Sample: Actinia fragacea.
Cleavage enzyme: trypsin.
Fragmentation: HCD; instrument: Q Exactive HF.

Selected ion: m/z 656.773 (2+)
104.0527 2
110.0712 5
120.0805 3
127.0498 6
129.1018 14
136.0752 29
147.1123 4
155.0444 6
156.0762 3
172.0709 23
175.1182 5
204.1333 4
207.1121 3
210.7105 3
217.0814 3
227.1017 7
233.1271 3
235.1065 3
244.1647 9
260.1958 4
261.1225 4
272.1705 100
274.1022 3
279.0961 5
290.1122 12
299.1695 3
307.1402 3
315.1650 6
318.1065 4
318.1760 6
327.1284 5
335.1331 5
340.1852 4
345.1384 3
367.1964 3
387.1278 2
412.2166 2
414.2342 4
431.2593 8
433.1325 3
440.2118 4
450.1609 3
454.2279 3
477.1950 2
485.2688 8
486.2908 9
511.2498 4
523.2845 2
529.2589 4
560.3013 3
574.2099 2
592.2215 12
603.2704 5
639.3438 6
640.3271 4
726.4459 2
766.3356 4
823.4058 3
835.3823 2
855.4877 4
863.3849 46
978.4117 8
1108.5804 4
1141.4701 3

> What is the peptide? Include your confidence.
GNYDPYTDDPR
Posterior probability: 99%
Not ruled out: -

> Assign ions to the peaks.
y2	272.17
y7	863.38
Imm-Y	136.08
b2	172.07
internal-PYTDD	592.22
y8	978.41
b2-NH3	155.04
y1	175.12
internal-YD	279.10
y5	603.27
b3	335.13
y6	766.34
b3-NH3	318.11
internal-PY	261.12
y9	1141.47
b4	450.16
internal-PY-CO	233.13
b4-NH3	433.13
internal-TD	217.08
a3	307.14
internal-DPYT	477.20

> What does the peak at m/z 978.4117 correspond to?
m/z 978.4117 is labelled y8, which refers to the last 8 residues (DPYTDDPR), charge 1+.

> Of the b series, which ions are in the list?
b2, b3 and b4.

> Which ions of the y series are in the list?
y1, y2, y5, y6, y7, y8 and y9.